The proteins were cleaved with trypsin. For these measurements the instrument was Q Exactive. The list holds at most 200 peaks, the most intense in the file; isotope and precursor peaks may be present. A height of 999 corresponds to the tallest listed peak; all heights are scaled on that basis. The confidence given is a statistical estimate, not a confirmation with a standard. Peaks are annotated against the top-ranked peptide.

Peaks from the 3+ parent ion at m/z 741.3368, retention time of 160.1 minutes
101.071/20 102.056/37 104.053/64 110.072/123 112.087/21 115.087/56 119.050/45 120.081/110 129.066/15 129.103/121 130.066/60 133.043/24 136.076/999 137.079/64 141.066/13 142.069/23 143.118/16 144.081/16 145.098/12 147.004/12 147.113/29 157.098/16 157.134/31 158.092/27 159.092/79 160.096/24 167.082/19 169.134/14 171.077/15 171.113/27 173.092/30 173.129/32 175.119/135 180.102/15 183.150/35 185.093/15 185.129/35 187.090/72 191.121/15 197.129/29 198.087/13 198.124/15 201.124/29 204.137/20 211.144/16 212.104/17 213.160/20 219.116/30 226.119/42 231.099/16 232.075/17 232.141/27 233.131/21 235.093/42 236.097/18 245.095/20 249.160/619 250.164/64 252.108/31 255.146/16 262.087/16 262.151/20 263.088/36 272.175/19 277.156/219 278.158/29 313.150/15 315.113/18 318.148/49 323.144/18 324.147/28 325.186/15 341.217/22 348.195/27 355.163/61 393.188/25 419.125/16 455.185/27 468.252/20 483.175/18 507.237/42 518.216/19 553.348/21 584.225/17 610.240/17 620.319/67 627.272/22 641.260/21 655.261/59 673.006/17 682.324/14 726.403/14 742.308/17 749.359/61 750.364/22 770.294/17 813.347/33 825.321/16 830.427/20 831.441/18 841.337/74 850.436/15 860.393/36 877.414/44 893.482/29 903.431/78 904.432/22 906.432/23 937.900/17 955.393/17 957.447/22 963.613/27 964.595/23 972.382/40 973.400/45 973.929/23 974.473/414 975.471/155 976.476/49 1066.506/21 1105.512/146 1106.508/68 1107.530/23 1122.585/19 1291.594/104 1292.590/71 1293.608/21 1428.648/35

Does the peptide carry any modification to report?
Yes. Reportable: carbamidomethylation on C5.

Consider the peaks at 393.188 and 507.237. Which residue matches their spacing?
Gap 114.049: asparagine (N), residue mass 114.043.

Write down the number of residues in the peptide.
The peptide has 18 residues.

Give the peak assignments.
175.119 [y1] | 262.151 [y2] | 393.188 [y3] | 507.237 [y4] | 620.319 [y5] | 749.359 [y6] | 877.414 [y7] | 974.473 [y8] | 1105.512 [y9] | 1291.594 [y10] | 1428.648 [y11] | 937.900 [y15^2+] | 277.156 [b2] | 348.195 [b3] | 158.092 [y1-NH3] | 860.393 [y7-NH3] | 957.447 [y8-NH3] | 249.160 [a2] | 145.098 [internal-AT-CO] | 157.134 [internal-LA-CO] | 173.092 [internal-AT] | 185.129 [internal-LA] | 198.124 [internal-PQ-CO] | 226.119 [internal-PQ] | 232.075 [internal-C(+57.02)A] | 252.108 [internal-NH] | 262.087 [internal-TC(+57.02)] | 323.144 [internal-ANH] | 324.147 [internal-HW] | 355.163 [internal-PQE] | 455.185 [internal-HWM] | 483.175 [internal-C(+57.02)ANH] | 101.071 [imm(Q)] | 102.056 [imm(E)] | 104.053 [imm(M)] | 110.072 [imm(H)] | 112.087 [imm(R-NH3)] | 133.043 [imm(C(cam))] | 136.076 [imm(Y)] | 159.092 [imm(W)] | 137.079 [imm(Y) isotope] | 160.096 [imm(W) isotope] | 250.164 [a2 isotope] | 278.158 [b2 isotope] | 750.364 [y6 isotope] | 975.471 [y8 isotope] | 976.476 [y8 2nd isotope] | 1106.508 [y9 isotope] | 1292.590 [y10 isotope]

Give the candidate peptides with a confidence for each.
YLATC(+57.02)ANHWMPQEINMSR [0.99]

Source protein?
Ribonucleoside-diphosphate reductase subunit beta (L490_4200, A0ABR4RJ56), residues 92 to 109.

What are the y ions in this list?
y1, y2, y3, y4, y5, y6, y7, y8, y9, y10, y11 and y15.

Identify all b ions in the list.
b2 and b3.